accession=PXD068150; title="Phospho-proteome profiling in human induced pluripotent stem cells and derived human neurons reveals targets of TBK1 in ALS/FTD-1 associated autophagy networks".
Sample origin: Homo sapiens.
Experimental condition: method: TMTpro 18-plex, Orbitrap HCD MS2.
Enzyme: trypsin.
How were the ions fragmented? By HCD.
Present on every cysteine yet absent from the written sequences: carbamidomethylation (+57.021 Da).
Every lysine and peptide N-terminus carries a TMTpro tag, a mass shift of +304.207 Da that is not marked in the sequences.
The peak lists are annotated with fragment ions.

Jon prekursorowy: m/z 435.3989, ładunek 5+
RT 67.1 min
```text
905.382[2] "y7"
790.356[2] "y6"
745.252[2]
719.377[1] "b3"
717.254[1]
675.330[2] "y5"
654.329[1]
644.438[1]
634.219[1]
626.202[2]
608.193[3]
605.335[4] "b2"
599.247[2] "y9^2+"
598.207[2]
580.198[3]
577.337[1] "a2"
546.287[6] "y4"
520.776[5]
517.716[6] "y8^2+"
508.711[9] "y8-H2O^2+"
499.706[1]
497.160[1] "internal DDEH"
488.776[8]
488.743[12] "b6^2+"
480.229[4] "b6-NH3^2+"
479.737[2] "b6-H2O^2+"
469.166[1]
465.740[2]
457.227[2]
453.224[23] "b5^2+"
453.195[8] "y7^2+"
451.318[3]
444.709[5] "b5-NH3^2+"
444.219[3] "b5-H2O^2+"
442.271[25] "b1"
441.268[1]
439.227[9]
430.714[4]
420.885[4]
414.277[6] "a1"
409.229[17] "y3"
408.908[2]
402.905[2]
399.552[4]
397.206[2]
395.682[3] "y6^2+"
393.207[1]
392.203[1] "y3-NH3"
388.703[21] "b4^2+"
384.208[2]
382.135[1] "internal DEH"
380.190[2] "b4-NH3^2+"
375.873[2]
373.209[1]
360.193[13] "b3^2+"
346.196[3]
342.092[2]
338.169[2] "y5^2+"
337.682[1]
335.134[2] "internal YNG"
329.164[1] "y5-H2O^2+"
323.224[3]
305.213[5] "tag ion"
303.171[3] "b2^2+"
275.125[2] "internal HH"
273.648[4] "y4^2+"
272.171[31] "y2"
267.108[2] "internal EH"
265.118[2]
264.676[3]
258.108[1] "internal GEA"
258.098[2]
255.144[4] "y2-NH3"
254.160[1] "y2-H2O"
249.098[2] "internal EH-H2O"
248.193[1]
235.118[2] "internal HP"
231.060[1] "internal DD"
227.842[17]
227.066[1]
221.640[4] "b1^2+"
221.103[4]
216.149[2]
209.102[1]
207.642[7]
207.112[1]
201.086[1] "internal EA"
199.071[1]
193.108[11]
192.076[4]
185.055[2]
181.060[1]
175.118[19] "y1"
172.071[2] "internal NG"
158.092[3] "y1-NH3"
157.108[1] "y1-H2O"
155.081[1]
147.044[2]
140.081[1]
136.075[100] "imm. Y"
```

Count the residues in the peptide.
Residue count: 15.

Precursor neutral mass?
Take the m/z, subtract 1.00728, multiply what remains by 5, and you get 2171.958 Da.

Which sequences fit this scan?
HYNGEAYEDDEHHPR, confident

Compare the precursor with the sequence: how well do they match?
Error 0.0 ppm vs. calculated m/z 435.3989.